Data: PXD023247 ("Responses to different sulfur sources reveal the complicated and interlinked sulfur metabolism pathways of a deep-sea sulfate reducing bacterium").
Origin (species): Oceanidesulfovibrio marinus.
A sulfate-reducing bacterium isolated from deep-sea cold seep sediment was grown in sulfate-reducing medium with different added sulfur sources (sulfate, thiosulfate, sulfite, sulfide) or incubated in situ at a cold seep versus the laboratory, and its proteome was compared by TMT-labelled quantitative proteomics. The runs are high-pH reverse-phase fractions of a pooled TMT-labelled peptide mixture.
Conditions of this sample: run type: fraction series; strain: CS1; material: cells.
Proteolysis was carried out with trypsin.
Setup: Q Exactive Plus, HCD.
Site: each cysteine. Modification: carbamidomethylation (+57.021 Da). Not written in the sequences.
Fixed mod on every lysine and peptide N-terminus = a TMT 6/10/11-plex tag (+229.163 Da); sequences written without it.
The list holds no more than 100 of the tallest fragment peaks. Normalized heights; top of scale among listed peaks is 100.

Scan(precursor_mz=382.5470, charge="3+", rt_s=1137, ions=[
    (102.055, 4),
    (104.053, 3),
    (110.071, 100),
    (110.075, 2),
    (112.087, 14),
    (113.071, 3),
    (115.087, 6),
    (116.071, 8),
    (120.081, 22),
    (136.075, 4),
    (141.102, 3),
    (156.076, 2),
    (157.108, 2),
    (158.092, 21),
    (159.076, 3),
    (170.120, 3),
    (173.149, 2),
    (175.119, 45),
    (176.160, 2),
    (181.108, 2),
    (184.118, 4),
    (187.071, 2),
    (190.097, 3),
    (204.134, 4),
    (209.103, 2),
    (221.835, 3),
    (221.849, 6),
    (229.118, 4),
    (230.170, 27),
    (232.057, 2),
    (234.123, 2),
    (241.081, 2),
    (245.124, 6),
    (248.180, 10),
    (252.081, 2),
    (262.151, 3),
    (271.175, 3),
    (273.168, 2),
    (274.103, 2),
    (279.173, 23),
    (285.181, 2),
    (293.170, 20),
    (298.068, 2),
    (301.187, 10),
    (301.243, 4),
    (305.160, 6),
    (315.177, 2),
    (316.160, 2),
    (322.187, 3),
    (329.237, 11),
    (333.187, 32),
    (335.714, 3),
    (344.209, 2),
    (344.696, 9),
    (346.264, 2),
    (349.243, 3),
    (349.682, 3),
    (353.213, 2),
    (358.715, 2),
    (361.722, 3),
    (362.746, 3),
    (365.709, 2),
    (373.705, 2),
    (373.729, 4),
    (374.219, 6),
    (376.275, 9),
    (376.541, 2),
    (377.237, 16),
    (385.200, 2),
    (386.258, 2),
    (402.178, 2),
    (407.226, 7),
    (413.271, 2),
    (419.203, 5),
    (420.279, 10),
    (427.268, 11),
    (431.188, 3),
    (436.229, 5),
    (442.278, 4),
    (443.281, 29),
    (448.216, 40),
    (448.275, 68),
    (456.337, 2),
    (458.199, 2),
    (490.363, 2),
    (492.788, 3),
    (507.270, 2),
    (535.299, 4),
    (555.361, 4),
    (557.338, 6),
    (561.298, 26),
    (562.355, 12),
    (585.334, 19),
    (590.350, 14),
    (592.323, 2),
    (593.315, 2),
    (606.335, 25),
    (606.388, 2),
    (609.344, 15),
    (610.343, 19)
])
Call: FAHLDASR 99%
Molecular formula: C48[13C]4H81N14[15N]O14
Monoisotopic mass: 1144.6192 Da
Matched intensity: 59%
Measured neutral mass: 1144.619 Da
Specificity: one end was not made by the enzyme
Stretches of unproven order: none
Peak annotations:
m/z 110.071: imm(H)
m/z 112.087: imm(R-NH3)
m/z 120.081: imm(F)
m/z 157.108: y1-H2O
m/z 158.092: y1-NH3
m/z 159.076: internal AS
m/z 175.119: y1
m/z 181.108: internal AH-CO
m/z 187.071: internal DA
m/z 209.103: internal AH
m/z 229.118: internal LD
m/z 230.170: whole tag
m/z 245.124: y2-NH3
m/z 262.151: y2
m/z 274.103: internal DAS
m/z 293.170: b3^2
m/z 315.177: y3-H2O
m/z 316.160: y3-NH3
m/z 322.187: internal AHL
m/z 333.187: y3
m/z 349.243: a1
m/z 349.682: y6^2
m/z 376.541: p-H2O^3
m/z 377.237: b1
m/z 385.200: y7^2
m/z 407.226: b5^2
m/z 420.279: a2
m/z 431.188: y4-NH3
m/z 448.216: y4
m/z 448.275: b2
m/z 557.338: a3
m/z 561.298: y5
m/z 585.334: b3